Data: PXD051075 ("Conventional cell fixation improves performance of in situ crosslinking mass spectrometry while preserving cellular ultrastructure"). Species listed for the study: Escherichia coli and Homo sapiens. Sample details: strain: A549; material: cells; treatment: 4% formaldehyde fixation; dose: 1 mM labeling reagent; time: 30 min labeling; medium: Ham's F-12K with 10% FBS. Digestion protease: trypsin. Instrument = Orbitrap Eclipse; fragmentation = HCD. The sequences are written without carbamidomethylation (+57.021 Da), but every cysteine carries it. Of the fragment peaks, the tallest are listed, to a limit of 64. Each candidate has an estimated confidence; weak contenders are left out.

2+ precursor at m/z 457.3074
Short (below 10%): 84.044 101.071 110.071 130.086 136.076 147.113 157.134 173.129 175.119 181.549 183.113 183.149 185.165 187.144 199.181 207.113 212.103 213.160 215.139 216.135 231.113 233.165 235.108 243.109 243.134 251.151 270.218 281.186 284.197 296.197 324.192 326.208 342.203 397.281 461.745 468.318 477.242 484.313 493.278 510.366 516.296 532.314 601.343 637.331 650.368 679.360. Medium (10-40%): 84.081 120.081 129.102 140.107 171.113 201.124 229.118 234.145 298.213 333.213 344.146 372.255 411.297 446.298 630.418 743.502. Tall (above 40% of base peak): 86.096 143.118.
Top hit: GLIK[Propionyl]LVSK, fairly high, 90%
Modifications: propionylation on K4
Error: -0.6 ppm
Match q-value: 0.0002
Observed mass: 912.600 Da
Fragment ions:
- imm K-NH3, 84.081
- imm L/I, 86.096
- y1-H2O, 129.102
- y1-NH3, 130.086
- a2, 143.118
- y1, 147.113
- b2, 171.113
- LV-CO internal, 185.165
- LV internal, 213.160
- y4-NH3++, 215.139
- y2-H2O, 216.135
- y2, 234.145
- IK[Propionyl]-CO internal, 270.218
- b3, 284.197
- IK[Propionyl] internal, 298.213
- y3, 333.213
- y6++, 372.255
- K[Propionyl]LV internal, 397.281
- LIK[Propionyl] internal, 411.297
- y4, 446.298
- b4, 468.318
- K[Propionyl]LVS internal, 484.313
- IK[Propionyl]LV internal, 510.366
- y5, 630.418
- y6, 743.502